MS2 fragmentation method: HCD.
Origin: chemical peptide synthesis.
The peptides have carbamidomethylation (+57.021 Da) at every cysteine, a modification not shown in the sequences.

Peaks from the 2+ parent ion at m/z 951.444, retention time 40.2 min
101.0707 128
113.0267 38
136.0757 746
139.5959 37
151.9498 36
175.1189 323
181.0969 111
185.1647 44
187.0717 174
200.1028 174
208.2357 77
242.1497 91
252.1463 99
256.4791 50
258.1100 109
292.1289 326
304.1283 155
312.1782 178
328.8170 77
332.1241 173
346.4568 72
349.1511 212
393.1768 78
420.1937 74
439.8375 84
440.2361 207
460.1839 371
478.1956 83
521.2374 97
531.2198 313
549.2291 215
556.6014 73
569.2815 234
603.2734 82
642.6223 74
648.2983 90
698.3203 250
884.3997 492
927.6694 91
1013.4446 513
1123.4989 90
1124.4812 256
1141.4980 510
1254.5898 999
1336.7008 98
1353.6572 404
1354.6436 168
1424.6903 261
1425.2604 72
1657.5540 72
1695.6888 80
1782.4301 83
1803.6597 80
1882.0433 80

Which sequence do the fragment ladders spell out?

The neutral mass is 1900.873 Da for the 2+ precursor at m/z 951.444.

Series: y; read from: C-terminus; start: water plus a proton (19.018):
y1 175.1189: +156.1011 = R
y2 312.1782: +137.0593 = H
y3 440.2361: +128.0579 = Q
y4 569.2815: +129.0454 = E
y5 698.3203: +129.0388 = E
y6 884.3997: +186.0794 = W
y7 1013.4446: +129.0449 = E
y8 1141.4980: +128.0534 = Q
y9 1254.5898: +113.0918 = L/I
y10 1353.6572: +99.0674 = V
y11 1424.6903: +71.0331 = A
Last y ion to whole peptide (MH+): 477.19 = a gap, left open

We read the b series from the N-terminus, starting from a proton (1.007):
b? 187.0717: +186.0644 = a gap, perhaps W, or A + D, or E + G
b? 478.1956: +291.1239 = a gap, perhaps Q + Y
b? 549.2291: +71.0335 = A
b? 648.2983: +99.0692 = V

Partial sequence: [186.0644][291.1239]AVLQEWEEQHR. I and L are not distinguished.

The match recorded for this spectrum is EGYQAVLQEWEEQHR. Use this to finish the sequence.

EG accounts for the 186.0644 gap (calc. 186.064).
YQ accounts for the 291.1239 gap (calc. 291.122).
Peptide mass: 1900.870 Da (calculated).

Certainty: secure
Matched peaks:
  1254.59 y9
  136.08 Y immonium
  1013.44 y7
  1141.50 y8
  884.40 y6
  1353.66 y10
  460.18 b4-H2O
  292.13 int(YQ)
  175.12 y1
  531.22 b5-H2O
  1424.69 y11
  1124.48 y8-NH3
  698.32 y5
  569.28 y4
  549.23 b5
  349.15 int(GYQ)
  440.24 y3
  312.18 y2
  200.10 int(QA)
  187.07 b2
  332.12 b3-H2O
  101.07 Q immonium
  258.11 int(QE)
  521.24 a5
  242.15 int(LQ)
  1123.50 y8-H2O
  648.30 b6
  478.20 b4